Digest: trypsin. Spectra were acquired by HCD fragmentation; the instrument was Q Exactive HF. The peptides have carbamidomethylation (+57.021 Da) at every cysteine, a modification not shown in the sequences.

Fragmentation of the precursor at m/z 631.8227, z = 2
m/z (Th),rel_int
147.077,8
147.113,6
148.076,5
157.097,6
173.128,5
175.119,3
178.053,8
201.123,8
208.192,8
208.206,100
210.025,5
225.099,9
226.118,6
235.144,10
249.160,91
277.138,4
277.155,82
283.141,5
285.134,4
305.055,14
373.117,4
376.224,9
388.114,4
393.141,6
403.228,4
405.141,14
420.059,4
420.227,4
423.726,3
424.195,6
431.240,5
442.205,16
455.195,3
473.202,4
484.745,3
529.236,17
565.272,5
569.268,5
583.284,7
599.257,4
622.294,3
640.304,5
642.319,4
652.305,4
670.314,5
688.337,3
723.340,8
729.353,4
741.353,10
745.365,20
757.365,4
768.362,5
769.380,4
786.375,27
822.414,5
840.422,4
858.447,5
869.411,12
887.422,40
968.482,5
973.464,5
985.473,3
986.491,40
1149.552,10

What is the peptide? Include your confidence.
IYVTGSLSHSAQ 0.99

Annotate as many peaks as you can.
147.077  y1+
442.205  y4+
529.236  y5+
642.319  y6+
729.353  y7+
786.375  y8+
887.422  y9+
986.491  y10+
1149.552  y11+
277.155  b2+
376.224  b3+
424.195  y4-H2O+
768.362  y8-H2O+
869.411  y9-H2O+
968.482  y10-H2O+
484.745  y10-H2O++
249.160  a2+
173.128  internal-VT-CO
201.123  internal-VT
225.099  internal-SH